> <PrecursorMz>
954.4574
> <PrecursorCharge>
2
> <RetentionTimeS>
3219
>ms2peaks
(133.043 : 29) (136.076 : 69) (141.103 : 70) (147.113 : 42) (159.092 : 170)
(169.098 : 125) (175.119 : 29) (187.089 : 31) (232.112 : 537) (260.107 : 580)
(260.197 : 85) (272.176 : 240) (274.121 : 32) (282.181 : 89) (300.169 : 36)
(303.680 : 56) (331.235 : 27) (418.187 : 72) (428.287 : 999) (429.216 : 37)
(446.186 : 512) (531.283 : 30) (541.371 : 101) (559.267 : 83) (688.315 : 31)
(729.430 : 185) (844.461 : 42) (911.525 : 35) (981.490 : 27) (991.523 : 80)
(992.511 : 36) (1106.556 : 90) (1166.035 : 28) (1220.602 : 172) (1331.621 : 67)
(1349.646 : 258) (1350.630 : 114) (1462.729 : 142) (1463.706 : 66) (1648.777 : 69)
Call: C[+57.0215]VWIENDFDGMIPALK
Probability: 98%
Lower-ranked matches: none found
Modified residues: carbamidomethylation on C1 | Calculated mass: 1906.8957 Da | Mass error: +2.4 ppm | Share of listed intensity explained: 89% | Bond coverage: 13 of 15 | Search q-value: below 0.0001 | Precursor neutral mass: 1906.900 Da
Marked peaks: {"y1": 147.113, "y2": 260.197, "y3": 331.235, "y4": 428.287, "y5": 541.371, "y7": 729.430, "y8": 844.461, "y9": 991.523, "y10": 1106.556, "y11": 1220.602, "y12": 1349.646, "y13": 1462.729, "b2": 260.107, "b3": 446.186, "b4": 559.267, "b5": 688.315, "y12-H2O": 1331.621, "a1": 133.043, "a2": 232.112, "a3": 418.187, "internal-PA-CO": 141.103, "internal-PA": 169.098, "internal-WI-CO": 272.176, "internal-IPA": 282.181, "internal-WI": 300.169, "internal-WIE": 429.216, "immonium W": 159.092}

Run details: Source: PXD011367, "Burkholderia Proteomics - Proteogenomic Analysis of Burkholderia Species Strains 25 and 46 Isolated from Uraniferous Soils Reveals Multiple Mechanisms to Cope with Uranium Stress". This one is from Burkholderia sp. H5.7(2011). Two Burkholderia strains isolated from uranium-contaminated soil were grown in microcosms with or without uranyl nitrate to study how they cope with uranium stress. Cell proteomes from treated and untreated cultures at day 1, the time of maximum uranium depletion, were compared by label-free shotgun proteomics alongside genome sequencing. Sample details: strain: SRS-46; genome: SAMN08567954; material: cells; treatment: uranyl nitrate; dose: 1000 µM uranium; time: 1 day; medium: 4 M medium with 0.04% yeast extract. Digested with trypsin. Mass spectrometer used: Q Exactive.